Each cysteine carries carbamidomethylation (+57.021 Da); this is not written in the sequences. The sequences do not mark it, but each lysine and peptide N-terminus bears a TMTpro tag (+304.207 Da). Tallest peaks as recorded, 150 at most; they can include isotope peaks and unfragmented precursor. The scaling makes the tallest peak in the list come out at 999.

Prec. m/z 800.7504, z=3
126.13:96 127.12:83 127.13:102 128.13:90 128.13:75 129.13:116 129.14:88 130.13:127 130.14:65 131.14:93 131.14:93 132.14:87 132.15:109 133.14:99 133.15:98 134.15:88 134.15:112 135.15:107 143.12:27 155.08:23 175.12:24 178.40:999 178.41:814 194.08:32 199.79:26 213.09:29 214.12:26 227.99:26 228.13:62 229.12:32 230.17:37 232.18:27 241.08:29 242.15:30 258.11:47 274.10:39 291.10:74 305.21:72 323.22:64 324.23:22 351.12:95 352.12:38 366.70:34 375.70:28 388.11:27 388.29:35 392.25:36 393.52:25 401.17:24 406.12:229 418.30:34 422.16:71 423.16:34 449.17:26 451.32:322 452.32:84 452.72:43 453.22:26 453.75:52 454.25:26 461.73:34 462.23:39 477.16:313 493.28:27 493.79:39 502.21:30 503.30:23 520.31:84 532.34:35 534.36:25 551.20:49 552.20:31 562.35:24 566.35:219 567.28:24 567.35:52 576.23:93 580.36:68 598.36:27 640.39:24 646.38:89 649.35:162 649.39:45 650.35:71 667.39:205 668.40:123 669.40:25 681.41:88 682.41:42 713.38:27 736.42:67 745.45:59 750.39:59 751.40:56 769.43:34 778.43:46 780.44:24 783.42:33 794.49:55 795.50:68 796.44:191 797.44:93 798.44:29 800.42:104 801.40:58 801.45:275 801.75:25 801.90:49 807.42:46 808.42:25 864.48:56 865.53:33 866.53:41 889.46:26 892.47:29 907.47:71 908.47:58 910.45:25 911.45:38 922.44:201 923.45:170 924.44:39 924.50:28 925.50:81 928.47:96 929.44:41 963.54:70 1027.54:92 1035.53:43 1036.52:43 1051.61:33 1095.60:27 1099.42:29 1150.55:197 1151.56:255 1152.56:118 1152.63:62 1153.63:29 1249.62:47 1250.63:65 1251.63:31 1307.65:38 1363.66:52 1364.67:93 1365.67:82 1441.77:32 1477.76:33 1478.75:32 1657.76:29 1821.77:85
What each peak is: [(451.32, "y1"), (566.35, "y2"), (667.39, "y3"), (796.44, "y4"), (924.50, "y5"), (392.25, "b1"), (520.31, "b2"), (649.35, "b3"), (750.39, "b4"), (807.42, "b5"), (922.44, "b6"), (1035.53, "b7"), (1150.55, "b8"), (1249.62, "b9"), (1363.66, "b11"), (649.39, "y3-H2O"), (778.43, "y4-H2O"), (907.47, "y5-NH3"), (453.75, "y5-H2O^2"), (214.12, "internal-VGG"), (228.13, "internal-GGL"), (274.10, "internal-TGD"), (401.17, "internal-GDLD"), (305.21, "tag ion"), (126.13, "reporter ion"), (127.12, "reporter ion"), (127.13, "reporter ion"), (128.13, "reporter ion"), (128.13, "reporter ion"), (129.13, "reporter ion"), (129.14, "reporter ion"), (130.13, "reporter ion"), (130.14, "reporter ion"), (131.14, "reporter ion"), (131.14, "reporter ion"), (132.14, "reporter ion"), (132.15, "reporter ion"), (133.14, "reporter ion"), (133.15, "reporter ion"), (134.15, "reporter ion"), (134.15, "reporter ion"), (135.15, "reporter ion"), (452.32, "y1 M+1"), (454.25, "y5-H2O^2 M+1"), (567.35, "y2 M+1"), (650.35, "b3 M+1"), (668.40, "y3 M+1"), (669.40, "y3 M+2"), (751.40, "b4 M+1"), (797.44, "y4 M+1"), (798.44, "y4 M+2"), (808.42, "b5 M+1"), (908.47, "y5-NH3 M+1"), (923.45, "b6 M+1"), (924.44, "b6 M+2"), (1151.56, "b8 M+1"), (1152.56, "b8 M+2"), (1250.63, "b9 M+1"), (1251.63, "b9 M+2")]
Candidate sequences:
  SQETGDLDVGGLQETDK (confidence 0.99)
Calculated mass: 2399.2313 Da; Precursor mass error: -0.8 ppm; Explained intensity: 46%; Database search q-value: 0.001; Order not fixed by the main ion series: none

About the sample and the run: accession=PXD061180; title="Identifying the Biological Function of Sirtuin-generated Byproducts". The sample is from Homo sapiens. Sample details: strain: HCT116; material: cell lysate; extract: soluble fraction after 48-58 °C heat gradient; multiplexed treatments: water control, O-acetyl-ADP-ribose, ADP-ribose, nicotinamide, NAD, AMP (1 mM each). Protein digestion was performed with trypsin. The mass spectrometer used was Orbitrap Fusion Lumos, with HCD as the fragmentation method.